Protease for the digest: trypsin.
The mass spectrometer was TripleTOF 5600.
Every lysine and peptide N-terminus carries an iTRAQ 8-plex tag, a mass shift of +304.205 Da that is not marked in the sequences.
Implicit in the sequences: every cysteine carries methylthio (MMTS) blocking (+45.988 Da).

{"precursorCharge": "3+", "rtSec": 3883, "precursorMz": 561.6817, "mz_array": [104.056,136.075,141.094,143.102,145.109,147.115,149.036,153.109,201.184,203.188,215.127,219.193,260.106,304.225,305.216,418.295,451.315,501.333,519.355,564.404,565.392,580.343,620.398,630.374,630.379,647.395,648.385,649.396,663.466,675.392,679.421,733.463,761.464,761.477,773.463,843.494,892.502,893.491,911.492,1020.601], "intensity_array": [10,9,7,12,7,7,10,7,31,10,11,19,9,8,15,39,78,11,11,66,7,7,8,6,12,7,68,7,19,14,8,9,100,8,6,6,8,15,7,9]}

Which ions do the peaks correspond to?
451.315 [y1 +K], 564.404 [y2 +L], 663.466 [y3 +V], 418.295 [b1 +I], 648.385 [b3 +TE], 761.477 [b4 +L], 892.502 [b5 +M], 501.333 [b2-18], 630.379 [b3-18], 620.398 [a3], 260.106 [MQ internal]

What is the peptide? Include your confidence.
ITELMQVLK (confident)